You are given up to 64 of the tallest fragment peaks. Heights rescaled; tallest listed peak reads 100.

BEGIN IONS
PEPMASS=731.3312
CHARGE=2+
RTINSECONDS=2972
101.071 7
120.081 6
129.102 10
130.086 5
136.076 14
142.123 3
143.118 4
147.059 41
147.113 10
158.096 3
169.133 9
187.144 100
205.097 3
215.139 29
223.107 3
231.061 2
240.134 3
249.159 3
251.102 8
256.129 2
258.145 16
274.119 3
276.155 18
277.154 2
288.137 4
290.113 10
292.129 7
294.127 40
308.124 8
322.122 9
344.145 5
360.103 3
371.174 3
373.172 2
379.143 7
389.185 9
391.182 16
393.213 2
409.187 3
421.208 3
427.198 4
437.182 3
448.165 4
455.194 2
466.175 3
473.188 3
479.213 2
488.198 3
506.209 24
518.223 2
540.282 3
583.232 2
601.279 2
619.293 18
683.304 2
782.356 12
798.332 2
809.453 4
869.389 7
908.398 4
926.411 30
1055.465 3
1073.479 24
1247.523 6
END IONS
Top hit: [Carbamyl]-TLMFGSYLDDEK
Reliability: very strong, 99%
Other contenders: none
Precursor error: -1.0 ppm | Taxon: Homo sapiens
What each peak is: y1 at 147.113, y2 at 276.155, y3 at 391.182, y4 at 506.209, y5 at 619.293, y6 at 782.356, y7 at 869.389, y8 at 926.411, y9 at 1073.479, b2 at 258.145, b3 at 389.185, y1-18 at 129.102, y1-17 at 130.086, y3-18 at 373.172, y4-18 at 488.198, y5-18 at 601.279, y8-18 at 908.398, y8-17^2 at 455.194, y9-18 at 1055.465, b2-18 at 240.134, b3-18 at 371.174, int FGS-18 at 274.119, int GSY-18 at 290.113, int FGS at 292.129, int GSY at 308.124, int LDD at 344.145, int DDE at 360.103, int GSYL at 421.208, int LDDE at 473.188, int SYLD at 479.213, F immonium at 120.081, Y immonium at 136.076

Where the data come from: Origin (species): Homo sapiens. Sample details: clinical group: histologically normal; time: adult; material: lung; extract: SDS-PAGE gel protein fractionation; method: gel fractionation, LTQ Orbitrap Velos; fraction: 13. Cleavage enzyme: trypsin. How were the ions fragmented? By HCD.